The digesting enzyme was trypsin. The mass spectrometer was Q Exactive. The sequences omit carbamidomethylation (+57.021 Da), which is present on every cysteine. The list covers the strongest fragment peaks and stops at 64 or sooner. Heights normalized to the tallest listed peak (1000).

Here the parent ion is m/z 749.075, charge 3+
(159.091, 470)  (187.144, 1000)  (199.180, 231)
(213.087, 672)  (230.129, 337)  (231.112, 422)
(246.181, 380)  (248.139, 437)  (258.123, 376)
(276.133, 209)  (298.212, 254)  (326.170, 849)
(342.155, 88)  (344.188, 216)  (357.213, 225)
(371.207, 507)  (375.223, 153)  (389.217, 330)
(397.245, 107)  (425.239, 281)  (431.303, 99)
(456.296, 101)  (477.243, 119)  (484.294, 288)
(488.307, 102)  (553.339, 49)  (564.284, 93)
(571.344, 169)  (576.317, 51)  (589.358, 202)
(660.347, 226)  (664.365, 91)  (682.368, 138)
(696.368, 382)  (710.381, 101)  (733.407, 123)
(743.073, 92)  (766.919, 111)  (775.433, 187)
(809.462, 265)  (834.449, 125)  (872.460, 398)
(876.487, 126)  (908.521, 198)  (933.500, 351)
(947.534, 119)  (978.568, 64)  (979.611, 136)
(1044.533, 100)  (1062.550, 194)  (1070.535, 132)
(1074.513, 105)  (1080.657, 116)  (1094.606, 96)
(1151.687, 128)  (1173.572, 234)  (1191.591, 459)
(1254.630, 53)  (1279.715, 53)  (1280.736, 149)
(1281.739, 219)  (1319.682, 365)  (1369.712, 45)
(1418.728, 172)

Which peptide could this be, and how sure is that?
QFLLPDIVKEEGTWTLEVK
Chance of being right: 99%

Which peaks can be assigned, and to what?
246.181: y2; 375.223: y3; 488.307: y4; 589.358: y5; 775.433: y6; 876.487: y7; 933.500: y8; 1062.550: y9; 1191.591: y10; 1319.682: y11; 660.347: y11^2; 872.460: y15^2; 276.133: b2; 389.217: b3; 357.213: y3-H2O; 571.344: y5-H2O; 1044.533: y9-H2O; 1173.572: y10-H2O; 258.123: b2-H2O; 371.207: b3-H2O; 484.294: b4-H2O; 696.368: b6-H2O; 809.462: b7-H2O; 908.521: b8-H2O; 248.139: a2; 743.073: precursor-H2O^3; 213.087: internal PD; 326.170: internal LPD; 425.239: internal PDIV; 159.091: Imm-W

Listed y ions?
y2, y3, y4, y5, y6, y7, y8, y9, y10, y11 and y15.